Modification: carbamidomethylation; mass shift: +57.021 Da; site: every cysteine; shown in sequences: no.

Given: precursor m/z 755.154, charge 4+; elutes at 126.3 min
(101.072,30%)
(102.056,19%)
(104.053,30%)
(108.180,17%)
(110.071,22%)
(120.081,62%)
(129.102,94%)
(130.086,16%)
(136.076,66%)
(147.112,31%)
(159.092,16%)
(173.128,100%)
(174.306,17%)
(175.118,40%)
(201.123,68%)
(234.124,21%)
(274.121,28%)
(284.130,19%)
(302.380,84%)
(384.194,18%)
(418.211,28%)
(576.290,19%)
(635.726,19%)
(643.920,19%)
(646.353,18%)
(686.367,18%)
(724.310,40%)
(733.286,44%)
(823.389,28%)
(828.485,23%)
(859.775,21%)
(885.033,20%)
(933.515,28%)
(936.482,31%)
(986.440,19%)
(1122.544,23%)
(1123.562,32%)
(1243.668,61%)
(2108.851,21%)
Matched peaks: 101.07 imm(Q) | 102.06 imm(E) | 104.05 imm(M) | 110.07 imm(H) | 173.13 a2 | 175.12 y1 | 201.12 b2 | 576.29 y4 | 686.37 y11++ | 933.52 y7 | 936.48 b17++ | 1243.67 y10
Candidates:
  TVLQADSPQHDVEILKPVNMLLCIQR 0.90
Modifications: only the fixed ones; Formula: C131H221N37O40S2; Explained intensity: 36%; Backbone bonds with an ion: 7 of 25; Protein match: Intermembrane lipid transfer protein VPS13C (Vps13c, Q8BX70); Location: 1816-1841; Precursor neutral mass: 3016.587 Da; Order taken from the database: T1-V2, L3-L15, V18-N19, M20-L22, C23-Q25

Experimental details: Organisms in this study: Mus musculus and Rattus norvegicus. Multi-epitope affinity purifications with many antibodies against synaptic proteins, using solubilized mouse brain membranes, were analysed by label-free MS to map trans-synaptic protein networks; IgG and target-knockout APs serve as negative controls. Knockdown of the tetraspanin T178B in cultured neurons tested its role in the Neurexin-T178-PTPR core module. Sample conditions: material: brain membrane fraction; treatment: none (input membranes); method: Q Exactive HF-X, HCD top25. Proteolysis: trypsin. Which fragmentation method? HCD.